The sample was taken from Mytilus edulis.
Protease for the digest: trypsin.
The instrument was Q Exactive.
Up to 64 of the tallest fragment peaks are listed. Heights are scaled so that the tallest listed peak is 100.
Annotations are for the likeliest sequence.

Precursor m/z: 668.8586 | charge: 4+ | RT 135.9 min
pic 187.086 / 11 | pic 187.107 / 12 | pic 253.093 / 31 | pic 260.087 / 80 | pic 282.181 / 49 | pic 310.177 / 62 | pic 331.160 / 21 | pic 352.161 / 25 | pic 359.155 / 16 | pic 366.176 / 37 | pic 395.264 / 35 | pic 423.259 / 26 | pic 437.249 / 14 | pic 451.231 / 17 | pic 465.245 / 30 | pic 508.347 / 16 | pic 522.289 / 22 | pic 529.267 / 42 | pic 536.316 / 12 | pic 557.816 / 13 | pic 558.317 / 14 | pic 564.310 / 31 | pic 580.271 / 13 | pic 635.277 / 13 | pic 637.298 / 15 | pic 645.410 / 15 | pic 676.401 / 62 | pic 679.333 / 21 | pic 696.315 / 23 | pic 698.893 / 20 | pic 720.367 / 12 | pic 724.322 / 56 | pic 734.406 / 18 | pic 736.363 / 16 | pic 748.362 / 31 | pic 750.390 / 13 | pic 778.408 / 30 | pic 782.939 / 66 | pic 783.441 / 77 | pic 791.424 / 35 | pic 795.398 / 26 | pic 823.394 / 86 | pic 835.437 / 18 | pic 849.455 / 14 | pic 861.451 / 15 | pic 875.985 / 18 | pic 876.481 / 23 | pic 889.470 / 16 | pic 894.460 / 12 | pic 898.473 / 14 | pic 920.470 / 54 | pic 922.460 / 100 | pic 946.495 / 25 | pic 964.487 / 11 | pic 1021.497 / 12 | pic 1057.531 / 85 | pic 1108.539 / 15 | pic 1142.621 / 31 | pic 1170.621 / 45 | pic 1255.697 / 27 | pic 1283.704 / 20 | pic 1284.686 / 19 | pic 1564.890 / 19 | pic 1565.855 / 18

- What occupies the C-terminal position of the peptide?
  That is lysine (K).

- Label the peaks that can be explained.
  310.177 y2 +YK | 423.259 y3 +L | 676.401 y6 +GPV | 791.424 y7 +D | 920.470 y8 +E | 1057.531 y9 +H | 529.267 y9^2 | 1170.621 y10 +L | 1283.704 y11 +L | 698.893 y12^2 +L | 734.406 y13^2 +A | 782.939 y14^2 +P | 522.289 y14^3 | 875.985 y15^2 +W | 260.087 b3 +SGD | 359.155 b4 +V | 724.322 b7 +IDH | 823.394 b8 +V | 922.460 b9 +V | 1108.539 b10 +W | 1284.686 y23-NH3^2 | 331.160 a4 | 795.398 a8 | 894.460 a9 | 253.093 int. DH | 282.181 int. PAL | 352.161 int. DHV | 366.176 int. IDH | 395.264 int. PALL | 451.231 int. DHVV | 465.245 int. VIDH | 508.347 int. PALLL | 645.410 int. PALLLH | 783.441 y14^2 iso1 | 876.481 y15^2 iso1

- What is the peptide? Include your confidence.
  SGDVIDHVVWPALLLHEDGPVLYK (confidence 0.99)

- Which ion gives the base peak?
  m/z 922.460 is labelled b9, which refers to the first 9 residues (SGDVIDHVV), charge 1+.